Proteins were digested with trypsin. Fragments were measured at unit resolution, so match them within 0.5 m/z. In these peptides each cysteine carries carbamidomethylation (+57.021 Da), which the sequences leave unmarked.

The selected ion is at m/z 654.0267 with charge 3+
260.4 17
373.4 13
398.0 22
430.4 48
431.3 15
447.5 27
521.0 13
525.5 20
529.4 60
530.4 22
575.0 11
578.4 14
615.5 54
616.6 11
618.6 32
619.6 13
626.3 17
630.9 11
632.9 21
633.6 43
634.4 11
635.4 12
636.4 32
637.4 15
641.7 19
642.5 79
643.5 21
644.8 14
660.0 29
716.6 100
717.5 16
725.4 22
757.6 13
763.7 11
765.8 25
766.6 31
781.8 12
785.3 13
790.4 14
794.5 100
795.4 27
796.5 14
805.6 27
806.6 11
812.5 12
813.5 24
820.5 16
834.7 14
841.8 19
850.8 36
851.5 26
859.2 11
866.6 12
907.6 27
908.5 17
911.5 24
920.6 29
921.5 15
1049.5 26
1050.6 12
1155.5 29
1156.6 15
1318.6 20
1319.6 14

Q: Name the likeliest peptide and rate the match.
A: LPDGTLQSVEDYIVGIIK
Assignment confidence: 0.99
Other contenders: none in contention

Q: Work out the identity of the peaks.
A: 260.4 = y2, 373.4 = y3, 430.4 = y4, 529.4 = y5, 642.5 = y6, 805.6 = y7, 920.6 = y8, 1049.5 = y9, 525.5 = y9^2, 575.0 = y10^2, 618.6 = y11^2, 725.4 = b7, 812.5 = b8, 911.5 = b9, 521.0 = b10^2, 1155.5 = b11, 578.4 = b11^2, 1318.6 = b12, 660.0 = b12^2, 716.6 = b13^2, 765.8 = b14^2, 794.5 = b15^2, 850.8 = b16^2, 907.6 = b17^2, 866.6 = y16-H2O^2, 447.5 = b9-H2O^2, 431.3 = y4 isotope, 530.4 = y5 isotope, 643.5 = y6 isotope, 806.6 = y7 isotope, 921.5 = y8 isotope, 1050.6 = y9 isotope, 1156.6 = b11 isotope, 1319.6 = b12 isotope

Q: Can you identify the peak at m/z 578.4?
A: m/z 578.4 is labelled b11^2, which refers to the first 11 residues (LPDGTLQSVED), charge 2+.

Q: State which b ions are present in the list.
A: b7, b8, b9, b10, b11, b12, b13, b14, b15, b16 and b17.

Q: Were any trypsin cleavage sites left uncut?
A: Count: 0.